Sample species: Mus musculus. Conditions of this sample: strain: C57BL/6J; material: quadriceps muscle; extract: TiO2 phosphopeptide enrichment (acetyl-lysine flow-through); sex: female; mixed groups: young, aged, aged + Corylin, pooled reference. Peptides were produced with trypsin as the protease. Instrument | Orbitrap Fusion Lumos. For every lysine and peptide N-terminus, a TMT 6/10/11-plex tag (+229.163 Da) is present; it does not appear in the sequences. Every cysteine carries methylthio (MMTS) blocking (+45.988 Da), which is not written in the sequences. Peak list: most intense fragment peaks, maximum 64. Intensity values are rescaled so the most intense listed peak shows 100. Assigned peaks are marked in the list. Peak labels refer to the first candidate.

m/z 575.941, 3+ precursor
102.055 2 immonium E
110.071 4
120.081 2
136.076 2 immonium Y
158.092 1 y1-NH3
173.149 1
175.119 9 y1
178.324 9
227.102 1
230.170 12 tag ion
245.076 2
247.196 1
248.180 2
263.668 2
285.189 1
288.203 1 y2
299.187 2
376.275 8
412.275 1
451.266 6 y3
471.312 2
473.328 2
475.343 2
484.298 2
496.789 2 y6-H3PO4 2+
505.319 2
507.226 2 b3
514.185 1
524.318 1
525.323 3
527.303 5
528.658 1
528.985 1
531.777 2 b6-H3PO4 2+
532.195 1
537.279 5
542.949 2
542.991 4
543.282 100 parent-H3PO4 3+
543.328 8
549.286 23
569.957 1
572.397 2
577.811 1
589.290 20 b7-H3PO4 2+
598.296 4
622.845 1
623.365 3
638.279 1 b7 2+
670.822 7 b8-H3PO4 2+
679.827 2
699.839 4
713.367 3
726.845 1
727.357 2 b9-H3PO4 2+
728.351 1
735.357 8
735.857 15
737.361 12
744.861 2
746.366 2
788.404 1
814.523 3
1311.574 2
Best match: GCAEKS(ph)DYIR (99%)
Mods: phosphorylation on S6; Formula: C64[13C]8H119N16[15N]2O24PS2; Measured neutral mass: 1724.801 Da